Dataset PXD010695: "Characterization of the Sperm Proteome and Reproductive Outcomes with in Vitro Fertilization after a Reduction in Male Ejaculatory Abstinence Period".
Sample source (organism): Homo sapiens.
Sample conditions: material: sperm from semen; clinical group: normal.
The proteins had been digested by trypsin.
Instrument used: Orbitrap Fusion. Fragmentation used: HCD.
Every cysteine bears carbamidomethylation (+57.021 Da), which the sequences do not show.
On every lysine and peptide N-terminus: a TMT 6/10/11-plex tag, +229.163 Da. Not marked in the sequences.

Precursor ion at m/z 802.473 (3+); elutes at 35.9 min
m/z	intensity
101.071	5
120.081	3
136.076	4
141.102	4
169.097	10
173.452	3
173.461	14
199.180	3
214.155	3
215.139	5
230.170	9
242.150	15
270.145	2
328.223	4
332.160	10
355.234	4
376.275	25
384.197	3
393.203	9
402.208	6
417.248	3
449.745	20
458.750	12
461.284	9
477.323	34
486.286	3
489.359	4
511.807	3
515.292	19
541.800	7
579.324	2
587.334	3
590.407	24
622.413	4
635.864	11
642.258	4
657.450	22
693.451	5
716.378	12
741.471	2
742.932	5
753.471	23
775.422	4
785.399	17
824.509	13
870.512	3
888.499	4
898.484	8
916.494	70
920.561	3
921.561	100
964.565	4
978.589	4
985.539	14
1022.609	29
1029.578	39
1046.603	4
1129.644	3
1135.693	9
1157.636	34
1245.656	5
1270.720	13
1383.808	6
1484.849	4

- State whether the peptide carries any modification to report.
  Nope.

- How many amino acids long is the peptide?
  It has 17 residues.

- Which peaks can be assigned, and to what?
  376.275 -> y1, 477.323 -> y2, 590.407 -> y3, 753.471 -> y4, 824.509 -> y5, 921.561 -> y6, 461.284 -> y6^2, 1022.609 -> y7, 511.807 -> y7^2, 1135.693 -> y8, 486.286 -> b2, 587.334 -> b3, 716.378 -> b4, 916.494 -> b6, 1029.578 -> b7, 1157.636 -> b8, 1270.720 -> b9, 1383.808 -> b10, 1484.849 -> b11, 785.399 -> b5-H2O, 898.484 -> b6-H2O, 888.499 -> a6, 1129.644 -> a8, 141.102 -> int(PA-CO), 169.097 -> int(PA), 214.155 -> int(LQ-CO), 215.139 -> int(LT), 242.150 -> int(LQ), 270.145 -> int(TPA), 328.223 -> int(LLT), 332.160 -> int(PAY), 355.234 -> int(LLQ), 101.071 -> imm(Q), 136.076 -> imm(Y), 230.170 -> cleaved tag

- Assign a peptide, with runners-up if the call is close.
  QQTESLLQLLTPAYITK [very high]

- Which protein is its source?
  Sentrin-specific protease 8 (SENP8, Q96LD8), residues 181 to 197.

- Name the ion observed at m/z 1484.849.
  The peak at m/z 1484.849 is the ion b11, which here means the first 11 residues (QQTESLLQLLT), charge 1+.